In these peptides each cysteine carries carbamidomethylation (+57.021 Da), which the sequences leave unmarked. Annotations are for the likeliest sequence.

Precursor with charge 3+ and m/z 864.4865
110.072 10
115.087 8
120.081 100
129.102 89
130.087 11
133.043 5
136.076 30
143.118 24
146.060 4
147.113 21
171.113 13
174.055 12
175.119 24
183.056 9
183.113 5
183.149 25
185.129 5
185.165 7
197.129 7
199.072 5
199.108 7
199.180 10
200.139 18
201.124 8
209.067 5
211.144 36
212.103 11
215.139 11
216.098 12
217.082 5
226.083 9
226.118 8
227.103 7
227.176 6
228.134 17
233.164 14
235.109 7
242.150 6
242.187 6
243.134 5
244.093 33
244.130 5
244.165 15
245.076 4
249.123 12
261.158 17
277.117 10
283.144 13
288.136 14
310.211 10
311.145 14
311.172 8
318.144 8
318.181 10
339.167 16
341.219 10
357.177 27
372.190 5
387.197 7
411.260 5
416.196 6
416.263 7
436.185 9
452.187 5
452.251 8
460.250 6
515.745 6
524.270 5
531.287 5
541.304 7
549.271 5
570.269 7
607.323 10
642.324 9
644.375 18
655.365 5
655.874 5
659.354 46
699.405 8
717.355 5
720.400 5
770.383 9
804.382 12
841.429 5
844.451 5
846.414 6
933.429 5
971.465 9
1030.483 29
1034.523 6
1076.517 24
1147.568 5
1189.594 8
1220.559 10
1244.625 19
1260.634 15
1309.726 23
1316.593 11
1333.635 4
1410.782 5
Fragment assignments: 147.113: y1, 261.158: y2, 460.250: y4, 607.323: y5, 720.400: y6, 1309.726: y11, 655.365: y11²⁺, 1410.782: y12, 242.187: b2, 129.102: y1-H2O, 130.087: y1-NH3, 244.130: y2-NH3, 372.190: y3-NH3, 110.072: imm. H, 120.081: imm. F
Rank 1: LKPLVTEATEVTPLEHLIFAQNK
Reliability: good, 90%
Modifications: none; Monoisotopic mass: 2590.4370 Da; Error: +0.2 ppm; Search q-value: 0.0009; Precursor neutral mass: 2590.438 Da

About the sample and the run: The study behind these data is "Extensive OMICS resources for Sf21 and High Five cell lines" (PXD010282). The study covers Spodoptera frugiperda and Trichoplusia ni. Sample conditions: strain: Sf21; material: cells; extract: tryptic peptides, high pH reversed-phase prefractionated; method: MaxQuant Andromeda peak list, HCD FTMS. Proteins were digested with trypsin. Peaks come from MaxQuant's processed lists, in which most multiply charged fragments are given as 1+.